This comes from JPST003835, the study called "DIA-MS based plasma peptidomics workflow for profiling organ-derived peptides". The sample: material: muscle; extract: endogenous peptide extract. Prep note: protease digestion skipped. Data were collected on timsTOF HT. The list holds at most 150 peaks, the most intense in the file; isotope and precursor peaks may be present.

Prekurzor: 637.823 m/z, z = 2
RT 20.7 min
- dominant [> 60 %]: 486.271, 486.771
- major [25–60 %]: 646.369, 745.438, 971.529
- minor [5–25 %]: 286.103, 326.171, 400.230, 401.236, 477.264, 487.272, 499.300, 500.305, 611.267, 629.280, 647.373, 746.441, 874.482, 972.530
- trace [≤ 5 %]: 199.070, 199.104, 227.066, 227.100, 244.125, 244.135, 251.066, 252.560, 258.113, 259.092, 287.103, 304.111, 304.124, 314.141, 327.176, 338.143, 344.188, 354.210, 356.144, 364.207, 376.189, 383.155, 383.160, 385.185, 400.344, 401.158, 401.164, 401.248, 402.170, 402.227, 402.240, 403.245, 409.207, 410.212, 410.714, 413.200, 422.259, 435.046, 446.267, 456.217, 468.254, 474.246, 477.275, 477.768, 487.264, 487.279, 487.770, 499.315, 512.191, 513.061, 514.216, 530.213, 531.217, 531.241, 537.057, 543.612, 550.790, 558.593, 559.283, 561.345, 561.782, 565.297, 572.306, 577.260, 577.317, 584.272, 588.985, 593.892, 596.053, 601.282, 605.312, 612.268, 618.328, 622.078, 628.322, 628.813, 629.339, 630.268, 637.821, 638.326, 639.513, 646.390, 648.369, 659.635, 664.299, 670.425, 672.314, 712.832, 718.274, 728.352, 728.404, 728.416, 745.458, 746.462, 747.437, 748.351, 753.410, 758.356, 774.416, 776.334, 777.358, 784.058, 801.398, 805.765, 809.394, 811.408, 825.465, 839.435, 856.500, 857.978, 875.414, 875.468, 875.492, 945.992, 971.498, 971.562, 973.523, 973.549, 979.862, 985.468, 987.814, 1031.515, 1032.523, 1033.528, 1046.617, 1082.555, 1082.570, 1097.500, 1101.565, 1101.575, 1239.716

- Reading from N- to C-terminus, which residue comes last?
  Glutamine, written Q.

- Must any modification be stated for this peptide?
  No, none.

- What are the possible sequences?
  SSEPEVFVRPQ [firm, 99%]

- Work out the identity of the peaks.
  244.125 y2 | 400.230 y3 | 499.300 y4 | 646.369 y5 | 745.438 y6 | 874.482 y7 | 971.529 y8 | 486.271 y8++ | 550.790 y9++ | 304.111 b3 | 401.164 b4 | 530.213 b5 | 629.280 b6 | 776.334 b7 | 875.414 b8 | 1031.515 b9 | 227.100 y2-NH3 | 629.339 y5-NH3 | 728.404 y6-NH3 | 477.264 y8-H2O++ | 1082.570 y9-H2O | 286.103 b3-H2O | 383.155 b4-H2O | 512.191 b5-H2O | 611.267 b6-H2O | 601.282 a6 | 748.351 a7 | 628.813 precursor-H2O++ | 637.821 precursor++ | 326.171 PEV internal | 356.144 EPE internal | 376.189 EVF internal | 403.245 FVR internal | 572.306 PEVFV internal | 287.103 b3-H2O 13C | 327.176 PEV internal 13C | 477.768 y8-H2O++ 13C | 486.771 y8++ 13C | 487.272 y8++ 13C2 | 487.770 y8++ 13C3 | 500.305 y4 13C | 531.217 b5 13C | 612.268 b6-H2O 13C | 647.373 y5 13C | 746.441 y6 13C | 875.492 y7 13C | 972.530 y8 13C | 1032.523 b9 13C | 1033.528 b9 13C2

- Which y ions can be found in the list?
  y2, y3, y4, y5, y6, y7, y8 and y9.

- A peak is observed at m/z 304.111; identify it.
  The peak at m/z 304.111 belongs to b3, i.e. the first 3 residues (SSE), charge 1+.

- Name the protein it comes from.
  Seminal vesicle secretory protein 4 (Svs4, P18419), residues 50 to 60.